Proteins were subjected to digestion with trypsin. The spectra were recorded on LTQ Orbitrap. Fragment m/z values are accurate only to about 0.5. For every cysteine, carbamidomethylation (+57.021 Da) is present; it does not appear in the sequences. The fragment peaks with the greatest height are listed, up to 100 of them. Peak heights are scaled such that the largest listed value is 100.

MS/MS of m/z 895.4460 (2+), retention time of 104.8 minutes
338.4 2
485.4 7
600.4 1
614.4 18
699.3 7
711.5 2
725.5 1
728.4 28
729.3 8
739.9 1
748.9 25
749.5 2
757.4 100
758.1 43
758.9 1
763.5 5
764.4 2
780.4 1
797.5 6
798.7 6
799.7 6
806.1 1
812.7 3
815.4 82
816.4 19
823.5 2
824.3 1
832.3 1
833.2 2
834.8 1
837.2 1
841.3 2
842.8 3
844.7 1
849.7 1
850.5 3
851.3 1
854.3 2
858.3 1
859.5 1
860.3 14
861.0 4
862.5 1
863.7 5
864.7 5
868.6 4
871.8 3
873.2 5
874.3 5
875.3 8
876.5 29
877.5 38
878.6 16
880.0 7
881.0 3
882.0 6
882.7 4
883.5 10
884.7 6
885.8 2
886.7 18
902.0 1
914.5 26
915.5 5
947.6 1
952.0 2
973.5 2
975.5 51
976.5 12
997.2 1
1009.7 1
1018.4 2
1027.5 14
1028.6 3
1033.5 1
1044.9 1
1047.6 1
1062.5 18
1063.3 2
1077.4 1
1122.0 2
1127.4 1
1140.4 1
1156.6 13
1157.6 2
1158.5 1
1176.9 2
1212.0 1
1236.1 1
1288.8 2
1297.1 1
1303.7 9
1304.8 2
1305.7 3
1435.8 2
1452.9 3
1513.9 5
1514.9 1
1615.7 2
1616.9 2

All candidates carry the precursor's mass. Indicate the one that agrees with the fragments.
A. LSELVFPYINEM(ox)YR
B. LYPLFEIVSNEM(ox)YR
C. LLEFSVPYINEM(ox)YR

Option B: LYPLFEIVSNEM(ox)YR. Matched b and y ions stand at 10 for A, 19 for B and 11 for C.

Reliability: confident
Fragment annotation: 338.4 y2 | 485.4 y3 | 614.4 y4 | 728.4 y5 | 729.3 y5 M+1 | 757.4 y12^2 | 763.5 b6 | 764.4 b6 M+1 | 797.5 y6-18 | 815.4 y6 | 816.4 y6 M+1 | 876.5 b7 | 886.7 parent-18^2 | 914.5 y7 | 915.5 y7 M+1 | 975.5 b8 | 976.5 b8 M+1 | 1027.5 y8 | 1028.6 y8 M+1 | 1062.5 b9 | 1063.3 b9 M+1 | 1156.6 y9 | 1157.6 y9 M+1 | 1288.8 b11-17 | 1303.7 y10 | 1304.8 y10 M+1 | 1305.7 b11 | 1435.8 b12-17 | 1452.9 b12 | 1513.9 y12 | 1514.9 y12 M+1